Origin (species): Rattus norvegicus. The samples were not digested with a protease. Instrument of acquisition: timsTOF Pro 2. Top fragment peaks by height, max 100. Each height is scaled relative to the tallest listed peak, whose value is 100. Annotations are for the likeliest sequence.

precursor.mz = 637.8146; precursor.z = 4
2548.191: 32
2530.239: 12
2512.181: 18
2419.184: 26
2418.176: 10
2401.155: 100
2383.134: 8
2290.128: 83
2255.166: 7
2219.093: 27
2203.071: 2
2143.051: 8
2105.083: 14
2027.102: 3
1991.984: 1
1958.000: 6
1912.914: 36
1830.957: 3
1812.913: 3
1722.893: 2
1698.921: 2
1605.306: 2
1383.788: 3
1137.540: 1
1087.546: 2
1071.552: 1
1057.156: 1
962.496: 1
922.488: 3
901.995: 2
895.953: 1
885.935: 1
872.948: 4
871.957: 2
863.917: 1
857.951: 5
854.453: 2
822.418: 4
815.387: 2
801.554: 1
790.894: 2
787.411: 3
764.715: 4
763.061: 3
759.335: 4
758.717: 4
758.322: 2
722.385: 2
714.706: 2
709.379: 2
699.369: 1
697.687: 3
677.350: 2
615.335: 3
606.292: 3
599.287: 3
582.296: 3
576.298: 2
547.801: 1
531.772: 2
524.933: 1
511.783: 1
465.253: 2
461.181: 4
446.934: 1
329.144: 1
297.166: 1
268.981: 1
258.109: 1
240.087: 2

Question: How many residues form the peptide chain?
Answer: 22 amino acid residues.

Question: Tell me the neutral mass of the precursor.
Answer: 2547.229 Da; that is (m/z − 1.00728) times 4.

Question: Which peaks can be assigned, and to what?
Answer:
mz,ion
461.181,y(4)
1087.546,y(9)
722.385,y(12)++
524.933,y(13)+++
822.418,y(14)++
857.951,y(15)++
1958.000,y(17)
2105.083,y(18)
2419.184,y(21)
258.109,b(2)
329.144,b(3)
2401.155,b(21)
2203.071,y(19)-NH3
1137.540,y(20)-NH3++
240.087,b(2)-H2O
2383.134,b(21)-H2O

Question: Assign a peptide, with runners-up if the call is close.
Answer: (ac)-SQADFDKAAEEVKRLKTQPTDE [99%]

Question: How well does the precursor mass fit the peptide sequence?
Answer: Referenced to the computed m/z of 637.8186, the error is -6.3 ppm.